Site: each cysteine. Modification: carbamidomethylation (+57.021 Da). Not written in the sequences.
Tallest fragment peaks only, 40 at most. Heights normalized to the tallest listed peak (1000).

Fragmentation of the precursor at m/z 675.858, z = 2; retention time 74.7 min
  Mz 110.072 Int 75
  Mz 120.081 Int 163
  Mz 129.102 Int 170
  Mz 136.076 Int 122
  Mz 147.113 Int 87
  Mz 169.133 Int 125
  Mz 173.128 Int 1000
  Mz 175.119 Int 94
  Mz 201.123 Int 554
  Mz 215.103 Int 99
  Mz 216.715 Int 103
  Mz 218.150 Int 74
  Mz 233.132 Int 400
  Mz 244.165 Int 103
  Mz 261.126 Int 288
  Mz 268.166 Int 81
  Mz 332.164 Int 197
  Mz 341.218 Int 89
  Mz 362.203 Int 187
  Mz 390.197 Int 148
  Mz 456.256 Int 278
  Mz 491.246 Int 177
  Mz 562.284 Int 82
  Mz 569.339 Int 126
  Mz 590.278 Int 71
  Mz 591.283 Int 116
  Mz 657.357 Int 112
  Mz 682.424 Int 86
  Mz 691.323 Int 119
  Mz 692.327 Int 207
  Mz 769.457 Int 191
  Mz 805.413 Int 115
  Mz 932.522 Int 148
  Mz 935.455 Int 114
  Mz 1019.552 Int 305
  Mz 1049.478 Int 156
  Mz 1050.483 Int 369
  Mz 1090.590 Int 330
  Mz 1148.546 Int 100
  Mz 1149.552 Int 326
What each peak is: y1+ +R 175.119, y4+ +PSP 456.256, y5+ +L 569.339, y6+ +I 682.424, y7+ +S 769.457, y8+ +Y 932.522, y9+ +S 1019.552, y10+ +A 1090.590, b2+ +M(+15.99)L 261.126, b3+ +A 332.164, b3-CH4SO+ 268.166, a2+ 233.132, imm Y 136.076
Peptide: M(+15.99)LASYSILPSPR
Reliability: confident, 99%
Could also be: none in contention
Calculated monoisotopic mass: 1349.7013 Da
Matched intensity: 34%
Bond coverage: 8 of 11
Protein: Tubulin beta chain (A0A0F7SGW2)
Stretches of unproven order: M1-L2, P9-P11

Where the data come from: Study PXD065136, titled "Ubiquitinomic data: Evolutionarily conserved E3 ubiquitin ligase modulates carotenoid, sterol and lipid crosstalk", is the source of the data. Biological source: Phaffia rhodozyma. Sample conditions: strain: CBS 6938; genotype: wild type; material: cells; time: 12 h culture; extract: K-ε-GG ubiquitin remnant peptide enrichment. Protease used: trypsin. Instrument used: Q Exactive HF-X. Fragmentation used: HCD.